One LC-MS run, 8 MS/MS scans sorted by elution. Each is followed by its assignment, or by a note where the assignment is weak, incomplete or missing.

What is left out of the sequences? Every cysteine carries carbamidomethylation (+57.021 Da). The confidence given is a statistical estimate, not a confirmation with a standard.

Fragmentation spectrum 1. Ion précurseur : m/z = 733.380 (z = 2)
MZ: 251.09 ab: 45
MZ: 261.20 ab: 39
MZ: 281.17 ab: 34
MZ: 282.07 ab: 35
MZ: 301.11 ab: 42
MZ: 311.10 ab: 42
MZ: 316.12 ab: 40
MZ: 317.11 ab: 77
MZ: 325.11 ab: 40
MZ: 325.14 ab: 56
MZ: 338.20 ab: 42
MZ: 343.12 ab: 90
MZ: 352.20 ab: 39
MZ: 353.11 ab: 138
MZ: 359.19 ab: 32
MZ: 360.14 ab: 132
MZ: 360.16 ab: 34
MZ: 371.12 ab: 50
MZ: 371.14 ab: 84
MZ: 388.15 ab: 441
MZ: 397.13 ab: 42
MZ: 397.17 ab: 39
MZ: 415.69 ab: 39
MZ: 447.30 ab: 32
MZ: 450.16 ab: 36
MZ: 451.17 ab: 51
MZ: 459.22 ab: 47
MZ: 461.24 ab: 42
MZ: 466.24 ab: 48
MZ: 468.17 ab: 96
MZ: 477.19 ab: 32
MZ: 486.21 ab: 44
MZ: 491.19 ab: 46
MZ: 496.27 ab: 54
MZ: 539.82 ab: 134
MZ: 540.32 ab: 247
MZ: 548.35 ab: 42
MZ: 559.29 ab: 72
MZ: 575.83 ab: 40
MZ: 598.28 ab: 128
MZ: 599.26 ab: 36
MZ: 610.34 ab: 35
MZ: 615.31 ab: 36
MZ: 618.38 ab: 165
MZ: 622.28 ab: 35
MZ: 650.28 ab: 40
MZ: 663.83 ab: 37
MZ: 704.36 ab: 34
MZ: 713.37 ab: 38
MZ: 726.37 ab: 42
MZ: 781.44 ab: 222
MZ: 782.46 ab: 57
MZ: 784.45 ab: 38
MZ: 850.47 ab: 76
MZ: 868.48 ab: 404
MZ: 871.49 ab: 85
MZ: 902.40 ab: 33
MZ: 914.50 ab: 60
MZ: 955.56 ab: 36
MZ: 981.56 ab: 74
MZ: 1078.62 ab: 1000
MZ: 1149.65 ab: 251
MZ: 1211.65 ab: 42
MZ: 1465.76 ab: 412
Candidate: SN(+0.98)NAPISYATVSIK
Probability: 0.40
Other contenders: SN(+0.98)NAPISYATVSLK (0.40)
The sequence fits with Ile and with Leu.
Annotated peaks (best match): y10+ (1078.62), b4+ (388.15), p+ (1465.76), y8+ (868.48), y11+ (1149.65), y7+ (781.44), y6+ (618.38), y10++ (539.82), b6+ (598.28), b5-NH3+ (468.17), b3+ (317.11), y8-H2O+ (850.47), y9+ (981.56), b4-NH3+ (371.12), internal PISY (461.24), b9-NH3+ (902.40), internal ATVS (359.19)

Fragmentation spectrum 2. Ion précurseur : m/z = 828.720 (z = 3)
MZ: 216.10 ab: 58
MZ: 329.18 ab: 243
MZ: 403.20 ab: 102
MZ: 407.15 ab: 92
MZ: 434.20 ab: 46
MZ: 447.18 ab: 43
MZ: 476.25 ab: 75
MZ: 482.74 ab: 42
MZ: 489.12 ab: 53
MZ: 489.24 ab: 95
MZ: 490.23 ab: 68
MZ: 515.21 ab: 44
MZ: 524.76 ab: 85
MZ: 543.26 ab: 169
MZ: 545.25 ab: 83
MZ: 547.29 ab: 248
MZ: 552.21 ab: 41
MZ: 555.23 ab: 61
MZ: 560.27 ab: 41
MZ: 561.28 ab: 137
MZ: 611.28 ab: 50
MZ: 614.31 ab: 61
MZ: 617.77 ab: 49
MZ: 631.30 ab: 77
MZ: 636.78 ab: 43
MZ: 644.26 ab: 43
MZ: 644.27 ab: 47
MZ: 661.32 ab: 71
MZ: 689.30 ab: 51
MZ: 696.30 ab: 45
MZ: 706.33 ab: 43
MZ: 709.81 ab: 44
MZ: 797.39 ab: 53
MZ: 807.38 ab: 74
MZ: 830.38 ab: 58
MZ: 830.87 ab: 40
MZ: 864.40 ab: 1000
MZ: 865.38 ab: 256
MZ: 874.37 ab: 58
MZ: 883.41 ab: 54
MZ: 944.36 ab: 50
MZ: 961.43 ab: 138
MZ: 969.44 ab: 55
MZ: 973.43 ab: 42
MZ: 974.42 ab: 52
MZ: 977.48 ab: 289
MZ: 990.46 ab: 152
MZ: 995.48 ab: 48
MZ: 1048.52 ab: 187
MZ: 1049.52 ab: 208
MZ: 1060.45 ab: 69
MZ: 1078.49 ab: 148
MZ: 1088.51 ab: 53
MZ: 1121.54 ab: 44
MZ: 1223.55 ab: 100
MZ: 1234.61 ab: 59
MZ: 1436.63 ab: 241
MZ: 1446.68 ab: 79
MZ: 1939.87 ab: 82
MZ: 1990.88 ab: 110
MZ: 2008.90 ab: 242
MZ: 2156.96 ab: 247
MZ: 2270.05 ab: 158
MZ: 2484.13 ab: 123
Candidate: none found

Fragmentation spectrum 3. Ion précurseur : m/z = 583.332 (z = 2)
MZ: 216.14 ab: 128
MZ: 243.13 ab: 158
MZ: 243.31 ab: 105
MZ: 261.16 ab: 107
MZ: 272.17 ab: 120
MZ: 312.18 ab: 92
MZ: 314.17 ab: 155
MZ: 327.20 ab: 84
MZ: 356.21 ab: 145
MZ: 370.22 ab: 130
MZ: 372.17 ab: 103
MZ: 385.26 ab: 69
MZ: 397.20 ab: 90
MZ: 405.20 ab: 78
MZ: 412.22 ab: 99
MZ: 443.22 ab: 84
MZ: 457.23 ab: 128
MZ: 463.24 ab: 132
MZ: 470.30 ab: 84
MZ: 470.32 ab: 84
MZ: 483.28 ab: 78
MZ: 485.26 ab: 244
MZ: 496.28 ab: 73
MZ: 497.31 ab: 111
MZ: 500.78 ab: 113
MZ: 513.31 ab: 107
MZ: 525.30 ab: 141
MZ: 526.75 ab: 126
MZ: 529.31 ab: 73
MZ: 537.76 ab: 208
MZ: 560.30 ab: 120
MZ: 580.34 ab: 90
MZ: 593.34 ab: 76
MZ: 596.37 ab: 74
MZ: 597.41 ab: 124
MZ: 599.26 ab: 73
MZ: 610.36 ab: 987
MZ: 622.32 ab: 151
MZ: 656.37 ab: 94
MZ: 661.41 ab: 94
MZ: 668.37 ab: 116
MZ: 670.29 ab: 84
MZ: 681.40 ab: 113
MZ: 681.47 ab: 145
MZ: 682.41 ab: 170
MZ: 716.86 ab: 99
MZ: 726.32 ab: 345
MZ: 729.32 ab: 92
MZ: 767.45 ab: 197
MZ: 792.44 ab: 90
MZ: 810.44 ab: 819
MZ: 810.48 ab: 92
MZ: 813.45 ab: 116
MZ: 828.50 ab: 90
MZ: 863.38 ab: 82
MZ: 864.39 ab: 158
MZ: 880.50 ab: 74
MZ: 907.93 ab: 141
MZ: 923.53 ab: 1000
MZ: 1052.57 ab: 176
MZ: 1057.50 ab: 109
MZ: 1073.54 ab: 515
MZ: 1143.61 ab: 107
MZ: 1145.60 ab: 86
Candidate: LELEAPQLPR
Probability: 0.99
Modifications: none | Calculated mass: 1164.6503 Da | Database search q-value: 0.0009
Annotated peaks: y8+ (923.53), y5+ (610.36), y7+ (810.44), b4+ (485.26), y9+ (1052.57), b2+ (243.13), b3+ (356.21), y2+ (272.17), y6+ (681.40), y4+ (513.31), internal ELE (372.17), y7-H2O+ (792.44), y5-NH3+ (593.34), y4-NH3+ (496.28)

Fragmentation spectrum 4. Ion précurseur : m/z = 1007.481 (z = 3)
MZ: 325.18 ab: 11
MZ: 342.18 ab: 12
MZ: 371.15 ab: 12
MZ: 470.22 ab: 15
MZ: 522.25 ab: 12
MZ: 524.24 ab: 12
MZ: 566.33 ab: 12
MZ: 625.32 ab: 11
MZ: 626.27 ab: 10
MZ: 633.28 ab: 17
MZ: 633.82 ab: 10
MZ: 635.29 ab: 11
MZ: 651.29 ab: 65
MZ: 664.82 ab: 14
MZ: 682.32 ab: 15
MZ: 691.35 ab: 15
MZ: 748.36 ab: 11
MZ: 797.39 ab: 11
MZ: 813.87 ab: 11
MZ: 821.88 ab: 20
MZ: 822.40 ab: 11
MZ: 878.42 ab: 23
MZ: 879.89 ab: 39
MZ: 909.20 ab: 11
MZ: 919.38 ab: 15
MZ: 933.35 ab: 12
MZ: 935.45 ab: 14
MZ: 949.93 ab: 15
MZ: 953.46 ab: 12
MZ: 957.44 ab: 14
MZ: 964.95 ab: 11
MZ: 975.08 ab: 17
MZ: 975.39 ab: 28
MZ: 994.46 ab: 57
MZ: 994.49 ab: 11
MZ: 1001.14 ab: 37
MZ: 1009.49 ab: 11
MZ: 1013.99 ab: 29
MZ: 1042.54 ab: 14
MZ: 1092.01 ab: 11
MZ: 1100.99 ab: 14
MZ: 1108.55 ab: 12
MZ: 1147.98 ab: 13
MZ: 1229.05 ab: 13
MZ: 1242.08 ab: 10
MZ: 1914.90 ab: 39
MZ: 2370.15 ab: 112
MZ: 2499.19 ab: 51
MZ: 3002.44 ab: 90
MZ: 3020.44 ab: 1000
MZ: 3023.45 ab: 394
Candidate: YGSLTEPNIKYNPDTGYLN(+0.98)GEQYNIR
Probability: 0.80
Annotated peaks: p+ (3020.44), y20+ (2370.15), b6+ (651.29), y8+ (994.46), y21+ (2499.19), b18++ (1013.99), b6-H2O+ (633.28), b12-NH3++ (682.32), b17++ (957.44), b5+ (522.25), b7+ (748.36), y6+ (822.40), b11++ (633.82)

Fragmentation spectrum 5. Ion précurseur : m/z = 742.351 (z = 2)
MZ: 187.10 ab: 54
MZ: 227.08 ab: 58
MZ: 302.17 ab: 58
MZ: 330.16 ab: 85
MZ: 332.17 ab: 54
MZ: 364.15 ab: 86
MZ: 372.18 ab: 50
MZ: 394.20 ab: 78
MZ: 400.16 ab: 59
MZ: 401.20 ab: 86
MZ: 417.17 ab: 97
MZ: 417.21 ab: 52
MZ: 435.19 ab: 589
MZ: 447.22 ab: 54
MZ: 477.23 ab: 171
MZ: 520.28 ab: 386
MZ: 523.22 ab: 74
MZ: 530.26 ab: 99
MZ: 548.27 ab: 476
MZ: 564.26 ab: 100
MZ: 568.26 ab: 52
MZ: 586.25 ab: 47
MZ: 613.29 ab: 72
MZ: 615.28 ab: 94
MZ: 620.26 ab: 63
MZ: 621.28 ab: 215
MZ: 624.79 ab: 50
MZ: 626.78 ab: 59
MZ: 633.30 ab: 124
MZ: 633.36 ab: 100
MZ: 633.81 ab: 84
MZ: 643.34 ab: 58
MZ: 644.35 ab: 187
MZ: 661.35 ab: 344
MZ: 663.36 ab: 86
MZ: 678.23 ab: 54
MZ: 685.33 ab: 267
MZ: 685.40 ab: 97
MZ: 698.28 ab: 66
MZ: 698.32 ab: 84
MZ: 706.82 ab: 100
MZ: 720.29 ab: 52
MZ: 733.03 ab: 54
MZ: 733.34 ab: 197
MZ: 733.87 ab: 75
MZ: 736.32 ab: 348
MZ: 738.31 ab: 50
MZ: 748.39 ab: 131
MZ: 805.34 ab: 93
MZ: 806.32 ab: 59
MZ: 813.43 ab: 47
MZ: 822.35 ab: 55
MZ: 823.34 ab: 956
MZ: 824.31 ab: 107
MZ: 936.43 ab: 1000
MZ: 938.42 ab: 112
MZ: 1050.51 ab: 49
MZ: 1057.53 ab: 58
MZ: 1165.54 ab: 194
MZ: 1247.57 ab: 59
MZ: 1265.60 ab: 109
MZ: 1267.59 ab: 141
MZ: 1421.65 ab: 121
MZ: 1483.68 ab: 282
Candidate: AFTDILSDGSSENK
Probability: 0.99
Modifications: none | Calculated mass: 1482.6838 Da | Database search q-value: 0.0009
Annotated peaks: y9+ (936.43), y8+ (823.34), b4+ (435.19), b5+ (548.27), a5+ (520.28), y7+ (736.32), b6+ (661.35), p+ (1483.68), y6+ (621.28), p-H2O++ (733.34), y4+ (477.23), b7+ (748.39), y12++ (633.30), y12+ (1265.60), y5+ (564.26), a6+ (633.36), y13++ (706.82), b5-H2O+ (530.26), y8-H2O+ (805.34), internal FTD (364.15), internal TDI (330.16), y13-NH3++ (698.32), y12-H2O+ (1247.57), y8-NH3+ (806.32), b6-H2O+ (643.34), y12-NH3++ (624.79)

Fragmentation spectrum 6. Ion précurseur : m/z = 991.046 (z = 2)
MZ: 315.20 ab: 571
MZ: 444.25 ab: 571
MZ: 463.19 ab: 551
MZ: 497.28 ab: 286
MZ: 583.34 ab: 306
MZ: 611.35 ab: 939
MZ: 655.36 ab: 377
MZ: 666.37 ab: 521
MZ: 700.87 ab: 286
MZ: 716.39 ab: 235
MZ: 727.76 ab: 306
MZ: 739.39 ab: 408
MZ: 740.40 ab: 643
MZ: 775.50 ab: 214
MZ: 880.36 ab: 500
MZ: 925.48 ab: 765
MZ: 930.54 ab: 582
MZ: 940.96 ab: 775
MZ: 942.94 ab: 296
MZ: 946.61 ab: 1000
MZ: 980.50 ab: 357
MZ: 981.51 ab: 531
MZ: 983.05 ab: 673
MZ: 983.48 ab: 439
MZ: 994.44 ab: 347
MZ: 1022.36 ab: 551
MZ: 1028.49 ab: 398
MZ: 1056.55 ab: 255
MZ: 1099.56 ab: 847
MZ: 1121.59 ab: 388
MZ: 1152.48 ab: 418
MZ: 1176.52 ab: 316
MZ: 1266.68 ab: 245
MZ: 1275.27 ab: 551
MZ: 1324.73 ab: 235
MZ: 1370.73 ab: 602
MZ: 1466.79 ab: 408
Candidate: none found

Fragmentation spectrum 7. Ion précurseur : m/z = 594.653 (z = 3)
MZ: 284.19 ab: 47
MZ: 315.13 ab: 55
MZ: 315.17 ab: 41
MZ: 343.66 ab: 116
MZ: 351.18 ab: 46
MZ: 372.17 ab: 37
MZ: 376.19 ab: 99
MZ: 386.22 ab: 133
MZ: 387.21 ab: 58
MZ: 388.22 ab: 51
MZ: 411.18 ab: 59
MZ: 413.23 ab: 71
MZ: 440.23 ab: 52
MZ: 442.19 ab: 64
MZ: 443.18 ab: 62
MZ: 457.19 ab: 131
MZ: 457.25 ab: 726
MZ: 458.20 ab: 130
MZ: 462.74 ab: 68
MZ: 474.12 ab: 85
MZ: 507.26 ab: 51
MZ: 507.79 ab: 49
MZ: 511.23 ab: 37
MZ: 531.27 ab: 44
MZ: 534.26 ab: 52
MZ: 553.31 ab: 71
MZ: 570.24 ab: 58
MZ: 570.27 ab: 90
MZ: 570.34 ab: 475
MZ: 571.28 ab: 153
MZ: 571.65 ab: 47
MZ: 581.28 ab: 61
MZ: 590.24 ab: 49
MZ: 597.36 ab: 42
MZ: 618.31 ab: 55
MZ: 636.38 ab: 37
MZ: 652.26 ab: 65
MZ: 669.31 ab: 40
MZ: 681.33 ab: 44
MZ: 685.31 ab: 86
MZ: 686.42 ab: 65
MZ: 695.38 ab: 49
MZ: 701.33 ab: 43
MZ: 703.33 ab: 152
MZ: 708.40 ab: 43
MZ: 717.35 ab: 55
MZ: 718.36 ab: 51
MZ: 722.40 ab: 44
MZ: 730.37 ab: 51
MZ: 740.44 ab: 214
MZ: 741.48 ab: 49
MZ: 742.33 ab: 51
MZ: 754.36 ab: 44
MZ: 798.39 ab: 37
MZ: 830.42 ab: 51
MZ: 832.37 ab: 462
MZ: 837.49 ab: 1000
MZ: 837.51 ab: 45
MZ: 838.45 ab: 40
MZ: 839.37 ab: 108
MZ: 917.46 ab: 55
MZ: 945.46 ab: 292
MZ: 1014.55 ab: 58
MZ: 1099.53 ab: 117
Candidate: FLDPTEEIPGLIAAGT(-18.01)R
Probability: 0.85
Modifications: dehydration on T16 | Calculated mass: 1780.9359 Da | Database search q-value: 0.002 | Taxon: Flavobacterium johnsoniae
Annotated peaks: y9+ (837.49), y5+ (457.25), y6+ (570.34), b7+ (832.37), b8+ (945.46), y8+ (740.44), b6+ (703.33), y4+ (386.22), internal PTEE (457.19), b10+ (1099.53), b3+ (376.19), y6-NH3+ (553.31), a8+ (917.46), y5-NH3+ (440.23), y14-NH3++ (695.38), y3+ (315.17), internal EEI (372.17)

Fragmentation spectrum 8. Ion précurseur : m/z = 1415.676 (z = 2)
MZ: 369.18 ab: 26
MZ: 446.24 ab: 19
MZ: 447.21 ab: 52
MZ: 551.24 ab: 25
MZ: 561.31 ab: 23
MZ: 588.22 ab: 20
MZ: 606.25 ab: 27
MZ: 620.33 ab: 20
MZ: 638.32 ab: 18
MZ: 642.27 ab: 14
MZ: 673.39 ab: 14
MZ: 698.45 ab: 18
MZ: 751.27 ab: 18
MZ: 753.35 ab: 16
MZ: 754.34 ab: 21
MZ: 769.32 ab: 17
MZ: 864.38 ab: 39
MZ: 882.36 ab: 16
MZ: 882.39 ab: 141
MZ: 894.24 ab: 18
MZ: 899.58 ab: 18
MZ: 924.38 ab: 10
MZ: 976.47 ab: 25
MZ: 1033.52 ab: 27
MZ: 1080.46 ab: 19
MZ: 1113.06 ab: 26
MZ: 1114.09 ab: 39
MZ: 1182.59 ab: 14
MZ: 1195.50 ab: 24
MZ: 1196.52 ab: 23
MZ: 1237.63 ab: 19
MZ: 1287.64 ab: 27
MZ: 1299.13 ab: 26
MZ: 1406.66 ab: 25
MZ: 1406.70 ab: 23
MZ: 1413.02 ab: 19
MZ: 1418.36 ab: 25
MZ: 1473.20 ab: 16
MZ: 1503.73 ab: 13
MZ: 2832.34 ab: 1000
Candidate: no confident match

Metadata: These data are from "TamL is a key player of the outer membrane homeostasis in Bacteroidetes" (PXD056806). The sample was sourced from Flavobacterium johnsoniae. Sample details: medium: CYE medium. Digestion protease: trypsin. MS instrument: timsTOF Pro.